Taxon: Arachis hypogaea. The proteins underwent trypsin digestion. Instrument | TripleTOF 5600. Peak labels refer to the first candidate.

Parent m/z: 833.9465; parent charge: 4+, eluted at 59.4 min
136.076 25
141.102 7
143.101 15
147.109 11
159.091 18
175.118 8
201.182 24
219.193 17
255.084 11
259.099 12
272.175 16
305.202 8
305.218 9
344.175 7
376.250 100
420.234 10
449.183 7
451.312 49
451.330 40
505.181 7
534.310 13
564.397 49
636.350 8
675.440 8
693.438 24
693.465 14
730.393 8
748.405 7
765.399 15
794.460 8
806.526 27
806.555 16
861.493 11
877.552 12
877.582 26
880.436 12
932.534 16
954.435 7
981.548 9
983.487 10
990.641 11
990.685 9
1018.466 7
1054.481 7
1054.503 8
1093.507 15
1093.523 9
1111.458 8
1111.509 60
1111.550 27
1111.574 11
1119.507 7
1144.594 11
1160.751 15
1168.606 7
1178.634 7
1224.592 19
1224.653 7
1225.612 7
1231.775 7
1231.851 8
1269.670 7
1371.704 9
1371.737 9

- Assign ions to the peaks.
  y1 = 451.312 | y2 = 564.397 | y3 = 693.438 | y4 = 806.526 | y5 = 877.552 | y6 = 990.641 | y8 = 1160.751 | y9 = 1231.775 | y15^2 = 981.548 | b1 = 376.250 | b3 = 636.350 | b4 = 765.399 | b5 = 880.436 | b7 = 1054.503 | b8 = 1111.509 | b9 = 1224.592 | y3-H2O = 675.440 | b8-H2O = 1093.507 | precursor^3 = 1111.574 | immonium Y = 136.076 | immonium W = 159.091

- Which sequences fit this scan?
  {"[+304.2054]-APYEDSSGIFWDNDSLAGLLALELK[+304.2054]": 0.99}

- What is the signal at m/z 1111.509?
  At m/z 1111.509: b8, corresponding to the first 8 residues (APYEDSSG), charge 1+.

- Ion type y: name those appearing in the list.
  y1, y2, y3, y4, y5, y6, y8, y9 and y15.

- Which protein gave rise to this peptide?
  Delta-1-pyrroline-5-carboxylate synthase (Ahy_B04g072623, A0A444ZNE3), residues 202 to 226; the same sequence is also encoded elsewhere (other genes: 3).

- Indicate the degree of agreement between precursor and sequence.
  The expected m/z is 833.9432, making the error +3.9 ppm.